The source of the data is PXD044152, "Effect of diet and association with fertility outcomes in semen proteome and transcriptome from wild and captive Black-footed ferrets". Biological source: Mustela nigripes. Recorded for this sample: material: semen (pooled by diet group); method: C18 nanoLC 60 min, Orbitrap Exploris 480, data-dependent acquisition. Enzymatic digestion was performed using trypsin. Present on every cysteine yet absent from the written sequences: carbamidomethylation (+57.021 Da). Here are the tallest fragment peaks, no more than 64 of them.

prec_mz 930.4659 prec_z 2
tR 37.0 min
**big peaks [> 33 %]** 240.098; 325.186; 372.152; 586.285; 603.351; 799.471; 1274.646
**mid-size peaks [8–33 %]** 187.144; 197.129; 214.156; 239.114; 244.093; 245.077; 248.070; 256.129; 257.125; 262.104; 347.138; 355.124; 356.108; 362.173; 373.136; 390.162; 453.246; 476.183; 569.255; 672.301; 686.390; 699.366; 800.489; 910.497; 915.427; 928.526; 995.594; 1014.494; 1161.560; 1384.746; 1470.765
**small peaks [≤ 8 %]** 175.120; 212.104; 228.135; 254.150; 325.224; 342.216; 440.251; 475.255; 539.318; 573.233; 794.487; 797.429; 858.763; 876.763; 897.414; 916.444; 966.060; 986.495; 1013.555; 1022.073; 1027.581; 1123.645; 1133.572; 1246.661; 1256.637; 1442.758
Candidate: SCVEPVKDVFLPVQQD (prob. 99%)
Formula: C82H130N20O27S
Monoisotopic mass: 1858.9135 Da
Mass error: +2.0 ppm
Share of listed intensity explained: 66%
Cleavages seen: 11 of 15
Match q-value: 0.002
Specificity: one end was not made by the enzyme
Stretches of unproven order: S1-C2, K7-D8, P12-V13, Q15-D16
Peak labels: 586.29 = y5; 1274.65 = b11; 325.19 = internal-PVQ; 372.15 = y3-H2O; 244.09 = y2-H2O; 197.13 = internal-PV; 1161.56 = b10; 373.14 = y3-NH3; 248.07 = b2; 245.08 = y2-NH3; 686.39 = internal-PVKDVF; 1014.49 = b9; 915.43 = b8; 390.16 = y3; 262.10 = y2; 476.18 = b4; 569.26 = y5-NH3; 453.25 = internal-PVQQ; 347.14 = b3; 257.13 = internal-QQ; 672.30 = b6; 699.37 = y6; 1470.77 = b13; 1384.75 = y12; 362.17 = internal-DVF; 228.14 = internal-VQ; 475.26 = internal-DVFL; 1256.64 = b11-H2O; 986.50 = a9; 440.25 = internal-PVKD; 539.32 = internal-PVKDV; 897.41 = b8-H2O; 325.22 = internal-PVK; 573.23 = b5; 1133.57 = a10